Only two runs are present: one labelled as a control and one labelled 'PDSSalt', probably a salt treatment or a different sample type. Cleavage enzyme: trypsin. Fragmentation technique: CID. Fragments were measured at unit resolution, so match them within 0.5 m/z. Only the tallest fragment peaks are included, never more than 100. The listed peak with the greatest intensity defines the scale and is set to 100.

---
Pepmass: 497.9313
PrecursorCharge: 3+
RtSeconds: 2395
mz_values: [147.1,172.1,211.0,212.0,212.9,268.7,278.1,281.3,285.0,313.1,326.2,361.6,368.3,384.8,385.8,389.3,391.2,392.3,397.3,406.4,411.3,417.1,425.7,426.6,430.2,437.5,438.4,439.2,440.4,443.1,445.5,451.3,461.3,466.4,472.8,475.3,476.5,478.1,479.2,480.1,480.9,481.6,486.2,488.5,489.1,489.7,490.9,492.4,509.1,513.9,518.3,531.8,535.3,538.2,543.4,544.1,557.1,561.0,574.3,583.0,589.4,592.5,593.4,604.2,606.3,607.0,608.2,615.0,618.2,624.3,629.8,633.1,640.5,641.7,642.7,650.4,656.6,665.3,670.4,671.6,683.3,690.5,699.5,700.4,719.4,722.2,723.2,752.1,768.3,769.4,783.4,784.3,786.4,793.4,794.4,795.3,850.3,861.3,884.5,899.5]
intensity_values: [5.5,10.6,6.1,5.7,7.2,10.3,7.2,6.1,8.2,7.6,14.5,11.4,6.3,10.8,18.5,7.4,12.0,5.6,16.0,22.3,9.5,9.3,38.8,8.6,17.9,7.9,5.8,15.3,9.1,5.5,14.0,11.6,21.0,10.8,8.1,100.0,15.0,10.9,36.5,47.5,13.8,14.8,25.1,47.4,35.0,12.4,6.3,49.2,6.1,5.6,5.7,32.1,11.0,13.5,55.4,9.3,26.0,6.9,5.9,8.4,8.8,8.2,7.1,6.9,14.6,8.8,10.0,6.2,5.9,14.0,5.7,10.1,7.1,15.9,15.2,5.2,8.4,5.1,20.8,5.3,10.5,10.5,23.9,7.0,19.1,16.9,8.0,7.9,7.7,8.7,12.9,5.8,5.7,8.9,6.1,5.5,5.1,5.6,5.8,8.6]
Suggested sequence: HENLVEAGVIDPAK, 0.99
Mods: none | Molecular formula: C65H106N18O22 | Share of listed intensity explained: 28% | Backbone bonds with an ion: 8 of 13 | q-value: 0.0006
Labelled peaks: y1 at 147.1, y8++ at 385.8, b7++ at 397.3, b8++ at 425.7, y4 at 430.2, b9++ at 475.3, precursor-H2O+++ at 492.4, b10++ at 531.8, y5 at 543.4, b11++ at 589.4, y7 at 699.5, y7 13C at 700.4, b7 at 793.4, y9 at 899.5